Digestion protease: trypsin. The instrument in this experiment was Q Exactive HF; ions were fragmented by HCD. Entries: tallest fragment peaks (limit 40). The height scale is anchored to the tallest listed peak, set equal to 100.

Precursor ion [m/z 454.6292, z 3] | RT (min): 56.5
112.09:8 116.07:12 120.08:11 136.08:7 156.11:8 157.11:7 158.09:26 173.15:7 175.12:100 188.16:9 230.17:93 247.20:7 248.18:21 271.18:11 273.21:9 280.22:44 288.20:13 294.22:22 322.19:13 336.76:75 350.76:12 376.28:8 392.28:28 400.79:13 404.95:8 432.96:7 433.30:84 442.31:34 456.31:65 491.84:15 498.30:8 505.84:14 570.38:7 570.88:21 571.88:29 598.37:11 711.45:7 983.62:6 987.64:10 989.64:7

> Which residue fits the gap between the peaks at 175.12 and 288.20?
The difference is 113.08, which corresponds to leucine or isoleucine (L/I), residue mass 113.08.

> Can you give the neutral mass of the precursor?
1360.866 Da, which is the difference m/z − 1.00728 multiplied by 3.

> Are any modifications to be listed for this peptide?
Yes, the peptide carries a TMT 6/10/11-plex tag on the N-terminus, a TMT 6/10/11-plex tag on K1 and oxidation on M3.

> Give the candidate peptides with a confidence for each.
[TMT6plex]-K[TMT6plex]IM[Oxidation]QVLR (99%)

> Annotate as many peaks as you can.
immonium R-NH3 = 112.09, y1-H2O = 157.11, y1-NH3 = 158.09, y1 = 175.12, cleaved tag = 230.17, y2-NH3 = 271.18, y2 = 288.20, b1(2+) = 294.22, b2(2+) = 350.76, prec-CH4SO(3+) = 433.30, y4-NH3 = 498.30, y5-CH4SO = 598.37, y6-CH4SO = 711.45

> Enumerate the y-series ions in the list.
y1 and y2.

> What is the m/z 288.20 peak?
The identity of the m/z 288.20 peak is y2: the last 2 residues (LR), charge 1+.

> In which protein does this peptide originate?
60S ribosomal protein L7 (EMIHUDRAFT_433254, R1BP93), residues 97 to 103.

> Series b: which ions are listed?
b1 and b2.